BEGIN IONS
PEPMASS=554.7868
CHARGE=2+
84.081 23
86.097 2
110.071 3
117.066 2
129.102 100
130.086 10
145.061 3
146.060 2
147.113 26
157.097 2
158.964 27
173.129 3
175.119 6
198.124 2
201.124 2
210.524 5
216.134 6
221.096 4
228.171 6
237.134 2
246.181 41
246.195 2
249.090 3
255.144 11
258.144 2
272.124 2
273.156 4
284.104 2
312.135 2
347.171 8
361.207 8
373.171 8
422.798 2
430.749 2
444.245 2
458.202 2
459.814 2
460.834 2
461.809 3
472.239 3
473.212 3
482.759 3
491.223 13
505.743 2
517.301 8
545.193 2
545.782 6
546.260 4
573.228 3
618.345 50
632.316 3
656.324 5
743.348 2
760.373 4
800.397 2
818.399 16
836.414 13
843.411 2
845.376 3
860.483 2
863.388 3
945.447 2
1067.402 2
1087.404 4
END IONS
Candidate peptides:
1) GSKW[+31.9898]TGVDVK (high, 90%)
Mods: dioxidation on W4
Elemental formula: C48H77N13O17
Precursor mass error: +2.7 ppm
Matched intensity: 76%
Backbone bonds with an ion: 7 of 9
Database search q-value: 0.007
Taxon: Candidatus Nitrosocaldus
Residues whose order the peaks leave open: G1-S2, G6-V7
Explained peaks:
immonium K-NH3: 84.081
a2: 117.066
y1-H2O: 129.102
y1-NH3: 130.086
b2: 145.061
y1: 147.113
int. GV: 157.097
int. SK-H2O: 198.124
int. SK: 216.134
y2-H2O: 228.171
y2: 246.181
b3-H2O: 255.144
int. TGV: 258.144
int. GVD: 272.124
b3: 273.156
int. KW[+31.9898]: 347.171
y3: 361.207
int. TGVD: 373.171
b4-H2O: 473.212
y8++: 482.759
b4: 491.223
y5: 517.301
p-H2O++: 545.782
y6: 618.345
y7-H2O: 818.399
y7: 836.414
b8-H2O: 845.376
b8: 863.388

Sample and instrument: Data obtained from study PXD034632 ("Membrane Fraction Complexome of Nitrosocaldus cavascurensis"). Sample organism: Candidatus Nitrosocaldus cavascurensis. The sample: material: cell membrane fraction; medium: freshwater medium with 1 mM ammonium chloride and 1 mM pyruvate; setting: bioreactor batch culture at 68 °C, pH 7.0; extract: n-dodecyl-beta-D-maltoside solubilized membrane proteins, blue-native PAGE gel bands. Proteolysis was carried out with trypsin. The peptides were measured on Q Exactive HF. Charge deconvolution was applied to those fragments whose charge was readable.